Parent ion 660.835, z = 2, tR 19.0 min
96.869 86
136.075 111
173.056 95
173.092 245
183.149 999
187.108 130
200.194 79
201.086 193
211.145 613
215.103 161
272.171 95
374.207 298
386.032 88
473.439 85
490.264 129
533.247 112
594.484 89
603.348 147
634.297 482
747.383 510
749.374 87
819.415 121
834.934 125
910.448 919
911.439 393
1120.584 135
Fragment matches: 272.171 (y_2 +PR); 533.247 (y_4 +TC(cam)); 634.297 (y_5 +T); 747.383 (y_6 +I); 910.448 (y_7 +Y); 1120.584 (y_9 +PI); 201.086 (b_2 +AE); 173.092 (a_2); 183.149 (int. PI-28); 211.145 (int. PI); 374.207 (int. PIY); 136.075 (imm(Y))
Top hit: AEPIYITTC(cam)PR, 99%
Molecular formula: C58H93N15O18S | Monoisotopic mass: 1319.6544 Da | Intensity explained: 72% | Neutral mass: 1319.655 Da | Order not fixed by the main ion series: A1-E2, P3-I4, T8-C9, P10-R11

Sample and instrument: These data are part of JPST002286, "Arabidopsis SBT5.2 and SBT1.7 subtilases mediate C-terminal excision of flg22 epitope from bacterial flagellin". Sample details: organism: Arabidopsis thaliana; strain: Columbia; material: native 2D gel piece of submerged culture medium; genotype: wild type; medium: B5 liquid medium with 1% sucrose; extract: in-gel Lys-C/trypsin digest. Proteins were proteolysed with trypsin. MS instrument: Q Exactive | fragmentation: HCD.